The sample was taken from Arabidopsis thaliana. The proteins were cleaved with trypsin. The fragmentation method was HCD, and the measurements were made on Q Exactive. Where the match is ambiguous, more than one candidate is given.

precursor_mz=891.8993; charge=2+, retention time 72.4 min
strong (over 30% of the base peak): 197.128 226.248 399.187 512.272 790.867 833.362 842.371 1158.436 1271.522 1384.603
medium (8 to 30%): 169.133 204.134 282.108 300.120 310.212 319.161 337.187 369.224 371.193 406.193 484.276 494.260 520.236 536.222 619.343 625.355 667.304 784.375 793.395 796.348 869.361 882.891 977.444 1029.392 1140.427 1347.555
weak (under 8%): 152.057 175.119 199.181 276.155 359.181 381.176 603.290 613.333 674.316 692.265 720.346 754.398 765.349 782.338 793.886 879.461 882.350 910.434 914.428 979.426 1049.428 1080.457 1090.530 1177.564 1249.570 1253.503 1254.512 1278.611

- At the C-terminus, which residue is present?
  The residue is lysine (K).

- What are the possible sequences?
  {"DSPVIIEC[Carbamidomethyl]SDFNSN[Deamidated]GK": "very high, 98%"}

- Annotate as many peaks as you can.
  169.13 int PV-CO, 197.13 int PV, 204.13 y2, 282.11 b3-H2O, 300.12 b3, 310.21 int PVI, 319.16 y3, 371.19 a4, 381.18 b4-H2O, 399.19 b4, 406.19 y4, 484.28 a5, 494.26 b5-H2O, 512.27 b5, 520.24 y5, 625.36 b6, 667.30 y6, 754.40 b7, 782.34 y7, 790.87 y14^2, 869.36 y8, 882.89 parent-H2O^2, 914.43 b8, 1029.39 y9, 1140.43 y10-H2O, 1158.44 y10, 1253.50 y11-H2O, 1254.51 y11-H2O iso1, 1271.52 y11, 1384.60 y12

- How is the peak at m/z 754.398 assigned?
  The ion b7 gives the peak at m/z 754.398; it corresponds to the first 7 residues (DSPVIIE), charge 1+.

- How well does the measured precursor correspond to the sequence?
  The expected m/z is 891.8962, making the error +3.5 ppm.

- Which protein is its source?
  Protein BONZAI 1 (BON1, Q941L3), residues 260 to 275; number of other genes with the same peptide: 5.